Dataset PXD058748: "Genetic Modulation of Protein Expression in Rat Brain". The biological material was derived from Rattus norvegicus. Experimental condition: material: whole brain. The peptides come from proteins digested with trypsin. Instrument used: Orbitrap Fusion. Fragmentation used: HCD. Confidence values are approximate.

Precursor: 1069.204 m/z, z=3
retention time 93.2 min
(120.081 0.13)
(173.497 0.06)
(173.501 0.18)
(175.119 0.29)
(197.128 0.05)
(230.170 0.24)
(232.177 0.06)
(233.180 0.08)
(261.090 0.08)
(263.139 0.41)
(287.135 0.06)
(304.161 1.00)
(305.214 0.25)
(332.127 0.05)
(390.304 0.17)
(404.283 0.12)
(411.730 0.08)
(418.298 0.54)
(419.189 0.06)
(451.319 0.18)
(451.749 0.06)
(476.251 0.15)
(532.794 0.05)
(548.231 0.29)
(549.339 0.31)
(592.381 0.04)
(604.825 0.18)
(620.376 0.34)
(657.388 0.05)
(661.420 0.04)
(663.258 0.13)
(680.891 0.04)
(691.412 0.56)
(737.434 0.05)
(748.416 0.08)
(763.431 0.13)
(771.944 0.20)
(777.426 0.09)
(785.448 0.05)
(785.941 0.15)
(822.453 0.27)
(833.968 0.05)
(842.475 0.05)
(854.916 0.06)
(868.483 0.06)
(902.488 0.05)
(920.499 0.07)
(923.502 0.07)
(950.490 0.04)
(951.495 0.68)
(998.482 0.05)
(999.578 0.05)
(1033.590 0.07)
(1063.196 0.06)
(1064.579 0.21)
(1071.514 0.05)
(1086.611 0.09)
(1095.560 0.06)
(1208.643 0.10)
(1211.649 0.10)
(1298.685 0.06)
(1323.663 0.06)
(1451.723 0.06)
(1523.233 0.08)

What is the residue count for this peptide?
It has 22 residues.

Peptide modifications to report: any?
Yes. Mods: a TMTpro tag on the N-terminus and a TMTpro tag on K17.

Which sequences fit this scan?
[+304.2071]-LMAAMEIFSAQQQEDIK[+304.2071]DEDER
Assignment confidence: high, 99%

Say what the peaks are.
120.081 immonium F, 175.119 y1, 261.090 ME internal, 287.135 y2-NH3, 304.161 y2, 305.214 whole tag, 332.127 AME internal, 390.304 a1, 418.298 b1, 419.189 y3, 548.231 y4, 549.339 b2, 592.381 a3, 604.825 y7^2, 620.376 b3, 661.420 DIK[+304.2071] internal, 663.258 y5, 691.412 b4, 822.453 b5, 854.916 y11^2, 923.502 a6, 951.495 b6, 1063.196 prec-H2O^3, 1064.579 b7, 1071.514 y15^2, 1095.560 y6, 1208.643 y7, 1211.649 b8, 1298.685 b9, 1323.663 y8, 1451.723 b20^2

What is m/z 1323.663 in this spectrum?
At m/z 1323.663 the ion is y8, which denotes the last 8 residues (DIKDEDER), charge 1+.

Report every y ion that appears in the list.
y1, y2, y3, y4, y5, y6, y7, y8, y11 and y15.

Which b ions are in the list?
b1, b2, b3, b4, b5, b6, b7, b8, b9 and b20.